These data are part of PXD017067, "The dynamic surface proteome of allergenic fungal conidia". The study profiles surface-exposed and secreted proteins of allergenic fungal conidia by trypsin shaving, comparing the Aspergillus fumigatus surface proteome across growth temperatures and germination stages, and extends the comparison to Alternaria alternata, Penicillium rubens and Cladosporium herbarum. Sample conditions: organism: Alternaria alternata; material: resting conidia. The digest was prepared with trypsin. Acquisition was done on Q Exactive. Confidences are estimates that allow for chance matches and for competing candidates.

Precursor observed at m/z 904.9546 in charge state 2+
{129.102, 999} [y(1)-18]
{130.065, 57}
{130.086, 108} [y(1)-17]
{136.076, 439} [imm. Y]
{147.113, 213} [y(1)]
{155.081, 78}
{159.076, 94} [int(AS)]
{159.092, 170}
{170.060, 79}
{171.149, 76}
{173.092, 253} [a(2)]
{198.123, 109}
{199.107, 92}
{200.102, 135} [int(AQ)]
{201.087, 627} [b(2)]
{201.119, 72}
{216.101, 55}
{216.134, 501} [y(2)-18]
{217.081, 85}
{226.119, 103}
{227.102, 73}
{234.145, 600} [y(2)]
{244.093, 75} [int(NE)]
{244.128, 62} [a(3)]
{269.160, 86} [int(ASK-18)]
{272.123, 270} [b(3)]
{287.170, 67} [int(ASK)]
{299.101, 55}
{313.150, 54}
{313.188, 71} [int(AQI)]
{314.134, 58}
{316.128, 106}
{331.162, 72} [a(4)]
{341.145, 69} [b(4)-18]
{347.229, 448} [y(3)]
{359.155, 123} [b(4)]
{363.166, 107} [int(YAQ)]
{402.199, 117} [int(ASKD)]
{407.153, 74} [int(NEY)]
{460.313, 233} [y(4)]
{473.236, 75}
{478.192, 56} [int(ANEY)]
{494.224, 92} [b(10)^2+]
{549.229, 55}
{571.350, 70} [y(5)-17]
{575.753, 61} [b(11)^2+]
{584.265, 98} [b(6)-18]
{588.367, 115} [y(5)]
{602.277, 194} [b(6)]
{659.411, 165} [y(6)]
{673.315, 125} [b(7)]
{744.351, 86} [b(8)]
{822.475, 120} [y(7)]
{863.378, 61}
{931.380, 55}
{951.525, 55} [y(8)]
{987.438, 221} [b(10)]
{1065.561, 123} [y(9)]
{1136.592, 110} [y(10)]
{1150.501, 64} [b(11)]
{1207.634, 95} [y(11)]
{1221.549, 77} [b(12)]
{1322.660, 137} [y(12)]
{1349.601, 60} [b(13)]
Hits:
* AEASKDAANEYAQILSK, confident
Modified residues: none
Formula: C77H125N21O29
Calculated monoisotopic mass: 1807.8952 Da
Explained intensity: 84%
Cleavages seen: 15 of 16
Protein match: 40S ribosomal protein S6 (AA0117_g8702, A0A4Q4NB58)
Residues: 201-217
Neutral mass: 1807.895 Da
Order taken from the database: A1-E2